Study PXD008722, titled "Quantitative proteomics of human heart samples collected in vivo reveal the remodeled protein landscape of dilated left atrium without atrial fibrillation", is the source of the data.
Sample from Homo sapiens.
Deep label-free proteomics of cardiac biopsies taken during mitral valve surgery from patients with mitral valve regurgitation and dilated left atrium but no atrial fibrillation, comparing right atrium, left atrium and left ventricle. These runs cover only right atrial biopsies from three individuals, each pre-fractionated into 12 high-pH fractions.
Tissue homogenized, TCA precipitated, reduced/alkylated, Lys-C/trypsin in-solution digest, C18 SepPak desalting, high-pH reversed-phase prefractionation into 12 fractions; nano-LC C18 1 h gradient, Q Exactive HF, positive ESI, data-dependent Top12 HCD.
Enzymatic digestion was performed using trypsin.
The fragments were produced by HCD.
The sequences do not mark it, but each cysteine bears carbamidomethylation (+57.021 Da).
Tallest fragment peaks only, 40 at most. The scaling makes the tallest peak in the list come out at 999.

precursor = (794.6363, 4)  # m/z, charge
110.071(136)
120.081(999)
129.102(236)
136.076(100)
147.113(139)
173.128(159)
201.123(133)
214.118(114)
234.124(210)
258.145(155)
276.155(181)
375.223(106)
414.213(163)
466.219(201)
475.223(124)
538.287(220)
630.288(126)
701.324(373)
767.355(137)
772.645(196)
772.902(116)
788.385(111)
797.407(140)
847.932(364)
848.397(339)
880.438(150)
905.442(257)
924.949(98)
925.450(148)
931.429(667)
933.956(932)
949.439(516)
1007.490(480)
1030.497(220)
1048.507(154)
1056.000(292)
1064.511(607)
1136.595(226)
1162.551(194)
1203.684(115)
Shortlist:
1) LYHSEAFTVNFGDTEEAKKQINDYVEK, very strong, 99%
Modified residues: none
Chemical formula: C142H211N35O48
Calculated monoisotopic mass: 3174.5146 Da
Intensity explained: 93%
Cleavages seen: 18 of 26
Taxon: Homo sapiens
Precursor neutral mass: 3174.516 Da
Order not shown by the fragments: L1-H3, S4-E5, E15-K18, K19-Q20, N22-D23
Matched peaks:
y1: 147.11
y2: 276.16
y3: 375.22
y4: 538.29
y6: 767.36
y7: 880.44
y9: 1136.60
y13++: 797.41
y14++: 847.93
y15++: 905.44
y16++: 933.96
y17++: 1007.49
y18++: 1064.51
b3: 414.21
b5: 630.29
b6: 701.32
b7: 848.40
b8: 949.44
b8++: 475.22
b9: 1048.51
b10: 1162.55
y1-H2O: 129.10
y2-H2O: 258.15
y16-H2O++: 924.95
y16-NH3++: 925.45
y18-NH3++: 1056.00
b8-H2O: 931.43
b8-H2O++: 466.22
b9-H2O: 1030.50
int TV-CO: 173.13
int TV: 201.12
int VN: 214.12
imm(H): 110.07
imm(F): 120.08
imm(Y): 136.08